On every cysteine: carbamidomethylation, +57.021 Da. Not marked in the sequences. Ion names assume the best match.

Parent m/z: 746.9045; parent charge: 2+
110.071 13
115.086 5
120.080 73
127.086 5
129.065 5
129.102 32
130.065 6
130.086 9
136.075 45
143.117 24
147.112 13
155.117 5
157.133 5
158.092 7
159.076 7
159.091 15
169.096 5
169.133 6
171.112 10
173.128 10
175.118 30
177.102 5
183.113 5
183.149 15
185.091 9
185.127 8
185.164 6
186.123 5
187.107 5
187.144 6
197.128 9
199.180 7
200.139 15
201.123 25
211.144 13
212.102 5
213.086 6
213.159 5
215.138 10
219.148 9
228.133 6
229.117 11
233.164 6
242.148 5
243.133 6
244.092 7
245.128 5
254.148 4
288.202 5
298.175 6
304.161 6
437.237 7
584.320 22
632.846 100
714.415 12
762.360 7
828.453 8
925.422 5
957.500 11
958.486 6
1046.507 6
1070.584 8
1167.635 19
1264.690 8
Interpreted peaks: y1 +R 175.12, y2 +L 288.20, y6 714.42, y7 +N 828.45, y8 +E 957.50, y9 +L 1070.58, y10 +P 1167.64, y10^2 584.32, y11 +P 1264.69, y11^2 632.85, b2 +DI 229.12, y1-NH3 158.09, b7-NH3 762.36, a2 201.12, a3 298.18, internal PPLE 437.24
Rank 1: DIPPLENPESLLR
Probability correct: 99%
Also possible: none in contention
Elemental formula: C66H109N17O22
Explained intensity: 36%
Bonds covered: 8 of 12
From protein: Uncharacterized protein (PTTT1_LOCUS12891, A0A8J9S1Z5)
Residues: 173-185
Order taken from the database: D1-I2, P8-L11

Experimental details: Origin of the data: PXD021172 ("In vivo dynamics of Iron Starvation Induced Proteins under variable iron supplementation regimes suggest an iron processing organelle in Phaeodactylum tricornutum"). Biological source: Phaeodactylum tricornutum. Conditions of this sample: material: cells. Digest: trypsin. Acquisition was done on Q Exactive Plus.